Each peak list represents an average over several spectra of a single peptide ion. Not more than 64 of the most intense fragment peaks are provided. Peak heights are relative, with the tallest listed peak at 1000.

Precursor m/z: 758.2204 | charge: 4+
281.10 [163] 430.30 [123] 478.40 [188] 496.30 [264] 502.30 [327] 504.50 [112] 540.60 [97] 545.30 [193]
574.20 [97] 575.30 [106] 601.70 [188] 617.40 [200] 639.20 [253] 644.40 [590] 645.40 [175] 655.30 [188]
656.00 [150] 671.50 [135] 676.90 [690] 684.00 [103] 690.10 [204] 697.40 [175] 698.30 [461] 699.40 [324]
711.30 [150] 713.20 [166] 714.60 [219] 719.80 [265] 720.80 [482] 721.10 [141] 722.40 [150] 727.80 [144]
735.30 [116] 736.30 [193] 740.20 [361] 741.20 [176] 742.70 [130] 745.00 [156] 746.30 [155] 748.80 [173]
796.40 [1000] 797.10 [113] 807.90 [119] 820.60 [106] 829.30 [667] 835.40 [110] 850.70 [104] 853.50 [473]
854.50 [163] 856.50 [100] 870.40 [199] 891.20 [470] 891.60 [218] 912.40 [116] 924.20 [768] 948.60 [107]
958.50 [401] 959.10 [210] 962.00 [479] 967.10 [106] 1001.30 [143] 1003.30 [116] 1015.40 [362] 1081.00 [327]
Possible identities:
1) IRMLAAVVLLETKPGLPILMILVDAVLK 99%
Calculated mass: 3028.8524 Da | Matched intensity: 34% | Backbone bonds with an ion: 9 of 27 | Protein's organism: Gallus gallus | Order not fixed by the main ion series: I1-T12, K13-L16, P17-I18, A25-L27
Fragment ions: 796.40 is y15^2 or b22^3, 829.30 is b23^3, 644.40 is y6, 962.00 is b27^3, 853.50 is b16^2, 958.50 is b18^2, 1015.40 is b19^2, 1081.00 is b20^2, 496.30 is b4-H2O, 870.40 is y8, 545.30 is y5, 645.40 is y6 13C, 656.00 is b12^2, 430.30 is y4

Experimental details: Species of origin: Gallus gallus. Fragmentation was done with CID. Fragment masses are of low resolution, good to about 0.5 m/z.